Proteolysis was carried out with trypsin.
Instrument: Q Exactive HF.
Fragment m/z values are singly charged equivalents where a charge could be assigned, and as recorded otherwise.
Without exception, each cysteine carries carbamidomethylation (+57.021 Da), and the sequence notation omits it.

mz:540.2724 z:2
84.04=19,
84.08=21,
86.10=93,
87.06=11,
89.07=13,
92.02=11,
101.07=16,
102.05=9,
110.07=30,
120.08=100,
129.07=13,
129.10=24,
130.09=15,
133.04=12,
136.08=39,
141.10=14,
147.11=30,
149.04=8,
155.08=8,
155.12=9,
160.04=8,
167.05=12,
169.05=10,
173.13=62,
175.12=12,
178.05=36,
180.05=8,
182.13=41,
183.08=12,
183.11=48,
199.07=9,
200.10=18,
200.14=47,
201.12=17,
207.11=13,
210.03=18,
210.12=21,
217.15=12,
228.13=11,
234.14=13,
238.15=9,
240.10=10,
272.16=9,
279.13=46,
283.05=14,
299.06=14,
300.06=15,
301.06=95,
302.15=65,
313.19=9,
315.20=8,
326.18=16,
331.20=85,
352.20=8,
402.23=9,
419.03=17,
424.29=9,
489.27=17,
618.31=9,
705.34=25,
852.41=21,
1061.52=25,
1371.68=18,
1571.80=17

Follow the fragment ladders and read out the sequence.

Precursor record: m/z 540.2724 | charge 2+ | neutral mass 1078.530 Da.

y ladder as read from the C-terminus, with water plus a proton (19.018) as the base:
y1 147.11: +128.09 = K
y2 234.14: +87.03 = S
y3 331.20: +97.06 = P
y4 402.23: +71.03 = A
y5 489.27: +87.04 = S
y6 618.31: +129.04 = E
y7 705.34: +87.03 = S
y8 852.41: +147.07 = F
From the last y ion to the intact peptide (MH+): 227.13 = a gap, perhaps A + R, or L/I + N, or Q + V

Reading, N- to C-terminus: {227.13}FSESAPSK (unresolved stretches are given as masses).

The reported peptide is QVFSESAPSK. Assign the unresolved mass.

QV accounts for the 227.13 gap (calc. 227.127).
Calculated mass 1078.529 Da; observed 1078.530 Da.

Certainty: 0.99
Assigned peaks: 84.04 [E-H2O immonium]; 84.08 [K-NH3 immonium]; 101.07 [a1]; 102.05 [E immonium]; 120.08 [F immonium]; 129.10 [y1-H2O]; 130.09 [y1-NH3]; 147.11 [y1]; 200.14 [a2]; 210.12 [b2-H2O]; 228.13 [b2]; 234.14 [y2]; 313.19 [y3-H2O]; 331.20 [y3]; 402.23 [y4]; 489.27 [y5]; 618.31 [y6]; 705.34 [y7]; 852.41 [y8]